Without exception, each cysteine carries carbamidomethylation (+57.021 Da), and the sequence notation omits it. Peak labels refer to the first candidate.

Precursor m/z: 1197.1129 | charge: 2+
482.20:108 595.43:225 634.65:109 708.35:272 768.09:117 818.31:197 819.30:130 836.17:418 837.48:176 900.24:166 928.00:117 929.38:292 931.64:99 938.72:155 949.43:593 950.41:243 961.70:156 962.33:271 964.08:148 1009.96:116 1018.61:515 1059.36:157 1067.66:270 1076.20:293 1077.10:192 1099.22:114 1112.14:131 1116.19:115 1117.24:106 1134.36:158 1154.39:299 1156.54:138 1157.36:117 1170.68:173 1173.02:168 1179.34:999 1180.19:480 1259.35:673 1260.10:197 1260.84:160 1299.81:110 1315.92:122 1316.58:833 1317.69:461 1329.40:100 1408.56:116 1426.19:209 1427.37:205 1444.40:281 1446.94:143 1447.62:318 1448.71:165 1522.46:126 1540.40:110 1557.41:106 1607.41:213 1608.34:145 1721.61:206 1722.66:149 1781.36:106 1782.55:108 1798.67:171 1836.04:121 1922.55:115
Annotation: y4 = 482.20, y6 +LL = 708.35, y7 +Q = 836.17, y8 +L = 949.43, y12 = 1259.35, y13 +G = 1316.58, y14 +M = 1447.62, y15 +C = 1607.41, y16 +N = 1721.61, y18 +SN = 1922.55, y18²⁺ = 961.70, y19²⁺ +L = 1018.61, b10 = 1134.36, b14 = 1444.40, b15 +L = 1557.41, b17 +QL = 1798.67, y7-H2O = 818.31, b7-H2O = 768.09, b8-H2O = 928.00, b9-H2O = 1059.36, b10-H2O = 1116.19, b15-NH3 = 1540.40, y7-H2O iso1 = 819.30, y8 iso1 = 950.41, y13 iso1 = 1317.69, y14 iso1 = 1448.71, y15 iso1 = 1608.34, y16 iso1 = 1722.66
ID: ELDLSNNCMGGPGVLQLLESLK[Label:13C(6)] [firm]
Mods: a heavy SILAC label on K22
Chemical formula: C95[13C]6H171N27O35S2
Theoretical neutral mass: 2392.2074 Da
Precursor mass error: +1.6 ppm
Cleavages seen: 12 of 21
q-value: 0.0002
Protein match: Ribonuclease inhibitor (Rnh1, Q91VI7)
Position in protein: 397-418
Taxon: Mus musculus

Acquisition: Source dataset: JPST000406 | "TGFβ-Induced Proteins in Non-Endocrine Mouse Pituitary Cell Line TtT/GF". Material from Mus musculus was analysed. Experimental condition: strain: TtT/GF; material: cultured cells; silac mix: vehicle (light) and SB431542 TGFβ receptor I inhibitor (heavy); fraction: fraction 1. The digesting enzyme was trypsin. Mass spectrometer: LTQ Orbitrap. Fragment masses are of low resolution, good to about 0.5 m/z.